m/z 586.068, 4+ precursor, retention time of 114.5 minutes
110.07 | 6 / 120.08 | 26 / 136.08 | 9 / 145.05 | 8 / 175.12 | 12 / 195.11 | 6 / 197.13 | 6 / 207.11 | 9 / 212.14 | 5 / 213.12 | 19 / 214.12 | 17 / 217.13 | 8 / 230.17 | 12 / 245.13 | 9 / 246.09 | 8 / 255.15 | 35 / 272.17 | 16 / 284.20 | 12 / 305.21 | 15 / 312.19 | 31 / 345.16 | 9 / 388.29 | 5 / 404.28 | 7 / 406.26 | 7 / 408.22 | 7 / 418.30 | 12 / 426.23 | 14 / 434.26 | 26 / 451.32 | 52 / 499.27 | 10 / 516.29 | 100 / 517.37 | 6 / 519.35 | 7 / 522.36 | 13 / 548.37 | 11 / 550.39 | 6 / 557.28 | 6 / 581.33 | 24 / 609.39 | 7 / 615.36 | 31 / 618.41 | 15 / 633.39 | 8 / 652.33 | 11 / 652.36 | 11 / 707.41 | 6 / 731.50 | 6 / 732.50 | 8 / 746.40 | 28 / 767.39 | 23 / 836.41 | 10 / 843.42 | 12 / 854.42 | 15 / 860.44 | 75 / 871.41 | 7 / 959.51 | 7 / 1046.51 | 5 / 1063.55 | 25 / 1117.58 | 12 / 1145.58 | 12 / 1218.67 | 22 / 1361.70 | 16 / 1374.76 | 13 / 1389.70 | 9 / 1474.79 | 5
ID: unassigned
Neutral mass: 2340.243 Da

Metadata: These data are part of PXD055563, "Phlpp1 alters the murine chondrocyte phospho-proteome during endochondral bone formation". The sample under study is from Mus musculus. The sample: material: chondrocytes; extract: total protein (unenriched); fraction: 07. Protease: trypsin. Instrument | Orbitrap Fusion Lumos.